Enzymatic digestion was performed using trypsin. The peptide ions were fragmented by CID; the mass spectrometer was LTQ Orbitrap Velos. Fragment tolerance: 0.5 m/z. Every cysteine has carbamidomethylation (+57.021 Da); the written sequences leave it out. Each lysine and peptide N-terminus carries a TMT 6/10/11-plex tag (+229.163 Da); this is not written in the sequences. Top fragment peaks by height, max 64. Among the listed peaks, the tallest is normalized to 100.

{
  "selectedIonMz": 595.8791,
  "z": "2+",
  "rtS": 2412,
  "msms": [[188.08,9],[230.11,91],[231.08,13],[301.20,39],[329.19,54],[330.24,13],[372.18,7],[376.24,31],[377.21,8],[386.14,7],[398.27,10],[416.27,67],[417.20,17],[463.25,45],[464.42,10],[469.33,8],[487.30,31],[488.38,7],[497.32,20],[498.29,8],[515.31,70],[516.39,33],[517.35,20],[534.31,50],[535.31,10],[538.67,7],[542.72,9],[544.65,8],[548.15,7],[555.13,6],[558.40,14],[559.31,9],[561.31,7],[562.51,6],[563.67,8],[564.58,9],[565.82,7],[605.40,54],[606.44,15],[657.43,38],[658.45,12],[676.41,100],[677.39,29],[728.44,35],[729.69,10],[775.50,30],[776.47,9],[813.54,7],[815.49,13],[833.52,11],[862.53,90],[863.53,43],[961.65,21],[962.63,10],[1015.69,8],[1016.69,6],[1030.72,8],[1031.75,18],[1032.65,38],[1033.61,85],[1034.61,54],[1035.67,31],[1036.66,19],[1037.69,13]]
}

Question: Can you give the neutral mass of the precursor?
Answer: 1189.744 Da. Working: subtract the proton mass 1.00728 from the m/z, then multiply by 2.

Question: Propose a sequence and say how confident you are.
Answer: VSVAAASK
Conf.: 99%
Alternatives: none

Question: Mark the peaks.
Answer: a(1) = 301.20, b(1) = 329.19, y(1) = 376.24, y(1) iso1 = 377.21, b(2)-H2O = 398.27, b(2) = 416.27, b(2) iso1 = 417.20, y(2) = 463.25, y(2) iso1 = 464.42, a(3) = 487.30, b(3)-H2O = 497.32, b(3) = 515.31, b(3) iso1 = 516.39, y(3) = 534.31, y(3) iso1 = 535.31, a(4) = 558.40, y(4) = 605.40, y(4) iso1 = 606.44, b(5) = 657.43, b(5) iso1 = 658.45, y(5) = 676.41, y(5) iso1 = 677.39, b(6) = 728.44, y(6) = 775.50, y(6) iso1 = 776.47, b(7) = 815.49, y(7) = 862.53, y(7) iso1 = 863.53

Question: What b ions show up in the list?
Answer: b1, b2, b3, b5, b6 and b7.

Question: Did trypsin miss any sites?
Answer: Zero.